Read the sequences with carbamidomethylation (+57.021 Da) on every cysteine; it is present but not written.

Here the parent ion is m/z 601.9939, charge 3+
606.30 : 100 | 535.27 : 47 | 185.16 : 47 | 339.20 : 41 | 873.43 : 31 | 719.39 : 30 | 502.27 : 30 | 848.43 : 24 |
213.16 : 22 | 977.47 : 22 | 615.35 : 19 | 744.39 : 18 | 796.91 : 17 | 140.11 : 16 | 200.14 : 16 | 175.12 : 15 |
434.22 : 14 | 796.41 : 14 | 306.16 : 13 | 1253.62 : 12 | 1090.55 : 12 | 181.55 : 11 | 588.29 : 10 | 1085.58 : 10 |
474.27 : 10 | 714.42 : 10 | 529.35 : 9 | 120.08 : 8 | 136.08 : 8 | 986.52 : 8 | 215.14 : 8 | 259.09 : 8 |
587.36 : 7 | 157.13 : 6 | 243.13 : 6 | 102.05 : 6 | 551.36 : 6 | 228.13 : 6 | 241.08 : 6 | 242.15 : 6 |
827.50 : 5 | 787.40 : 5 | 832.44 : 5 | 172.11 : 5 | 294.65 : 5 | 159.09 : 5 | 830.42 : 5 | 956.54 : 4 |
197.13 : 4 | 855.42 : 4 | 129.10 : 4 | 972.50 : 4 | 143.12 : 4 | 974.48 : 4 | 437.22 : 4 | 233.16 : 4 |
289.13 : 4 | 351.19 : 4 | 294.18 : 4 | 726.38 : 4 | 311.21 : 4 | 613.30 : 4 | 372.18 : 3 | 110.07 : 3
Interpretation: VLPGK[Propionyl]YLEEIATQMR (confidence 0.85)
Modifications: propionylation on K5
Elemental formula: C81H134N20O24S
Theoretical neutral mass: 1802.9601 Da
Precursor mass error: -0.1 ppm
Matched intensity: 76%
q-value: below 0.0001
Taxon: Homo sapiens
Stretches of unproven order: V1-L2, P3-K5
Identified fragments:
102.05	imm. E
136.08	imm. Y
175.12	y1
185.16	a2
213.16	b2
215.14	internal LE-CO
241.08	internal EE-H2O
242.15	internal GK[Propionyl]
243.13	internal LE
259.09	internal EE
289.13	y2-NH3
294.65	y5-H2O(2+)
306.16	y2
339.20	internal PGK[Propionyl]
351.19	y6-H2O(2+)
372.18	internal LEE
434.22	y3
502.27	internal PGK[Propionyl]Y
535.27	y4
551.36	b5
588.29	y5-H2O
606.30	y5
615.35	internal PGK[Propionyl]YL
714.42	b6
719.39	y6
744.39	internal PGK[Propionyl]YLE
787.40	y13-H2O(2+)
796.41	y13(2+)
796.91	y13(2+) M+1
827.50	b7
830.42	y7-H2O
848.43	y7
956.54	b8
977.47	y8
1085.58	b9
1090.55	y9
1253.62	y10

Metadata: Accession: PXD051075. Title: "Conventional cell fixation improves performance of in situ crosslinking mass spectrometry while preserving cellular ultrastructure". The study covers Escherichia coli and Homo sapiens. Recorded for this sample: strain: A549; material: cells; treatment: 4% formaldehyde fixation; dose: 1 mM labeling reagent; time: 30 min labeling; medium: Ham's F-12K with 10% FBS. Protease: trypsin. Acquisition details: instrument Orbitrap Eclipse, fragmentation HCD.